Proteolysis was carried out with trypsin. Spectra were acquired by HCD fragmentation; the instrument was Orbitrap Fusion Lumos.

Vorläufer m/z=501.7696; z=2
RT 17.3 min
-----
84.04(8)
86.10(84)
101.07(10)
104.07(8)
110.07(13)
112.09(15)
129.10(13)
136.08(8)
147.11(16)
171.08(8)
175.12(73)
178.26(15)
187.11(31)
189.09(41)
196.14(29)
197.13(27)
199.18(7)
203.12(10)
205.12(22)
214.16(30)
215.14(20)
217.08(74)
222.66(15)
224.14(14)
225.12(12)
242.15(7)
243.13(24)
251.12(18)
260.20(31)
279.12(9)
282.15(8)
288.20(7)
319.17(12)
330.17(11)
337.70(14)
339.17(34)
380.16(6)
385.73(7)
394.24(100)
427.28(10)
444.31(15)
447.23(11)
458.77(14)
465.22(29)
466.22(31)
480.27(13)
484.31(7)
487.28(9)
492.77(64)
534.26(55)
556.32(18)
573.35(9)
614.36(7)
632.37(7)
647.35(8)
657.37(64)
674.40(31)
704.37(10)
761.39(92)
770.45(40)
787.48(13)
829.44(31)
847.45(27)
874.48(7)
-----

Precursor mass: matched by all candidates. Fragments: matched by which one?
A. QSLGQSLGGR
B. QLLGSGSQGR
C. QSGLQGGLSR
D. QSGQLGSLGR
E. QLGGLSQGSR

E = QLGGLSQGSR. b and y ions matched: 2 for A, 5 for B, 2 for C, 2 for D and 9 for E.

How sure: 99%
Explained peaks:
mz,ion
84.04,imm(Q-NH3)
86.10,imm(L/I)
101.07,a1
112.09,imm(R-NH3)
175.12,y1
214.16,a2
224.14,b2-H2O
225.12,b2-NH3
242.15,b2
282.15,b3-NH3
319.17,y3
339.17,b4-NH3
447.23,y4
492.77,prec-H2O++
534.26,y5
647.35,y6
704.37,y7
761.39,y8
874.48,y9